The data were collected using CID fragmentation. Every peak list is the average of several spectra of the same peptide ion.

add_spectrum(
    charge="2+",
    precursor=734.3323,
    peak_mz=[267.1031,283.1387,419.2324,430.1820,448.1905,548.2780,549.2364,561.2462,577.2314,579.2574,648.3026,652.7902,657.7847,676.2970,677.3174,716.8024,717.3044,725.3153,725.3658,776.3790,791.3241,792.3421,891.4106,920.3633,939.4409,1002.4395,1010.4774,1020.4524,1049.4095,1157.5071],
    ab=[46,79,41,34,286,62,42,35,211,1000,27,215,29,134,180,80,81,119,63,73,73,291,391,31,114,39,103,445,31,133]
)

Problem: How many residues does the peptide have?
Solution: 11 amino acid residues.

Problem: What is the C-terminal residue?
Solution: Arginine [R].

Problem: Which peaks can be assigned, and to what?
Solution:
419.2324,y3
548.2780,y4
677.3174,y5
792.3421,y6
891.4106,y7
1020.4524,y8
1157.5071,y9
579.2574,y9++
652.7902,y10++
448.1905,b3
577.2314,b4
676.2970,b5
791.3241,b6
920.3633,b7
1049.4095,b8
1002.4395,y8-H2O
430.1820,b3-H2O
283.1387,a2
549.2364,a4
648.3026,a5
725.3153,parent-H2O++
267.1031,int. HE

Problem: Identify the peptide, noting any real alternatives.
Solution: YFHEVDEELMR
Probability: 99%
Could also be: -

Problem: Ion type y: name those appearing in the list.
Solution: y3, y4, y5, y6, y7, y8, y9 and y10.

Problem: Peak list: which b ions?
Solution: b3, b4, b5, b6, b7 and b8.

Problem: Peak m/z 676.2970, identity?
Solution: For m/z 676.2970, the assignment is b5: the first 5 residues (YFHEV), charge 1+.

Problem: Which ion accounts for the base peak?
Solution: Assignment for m/z 579.2574: y9++, i.e. the last 9 residues (HEVDEELMR), charge 2+.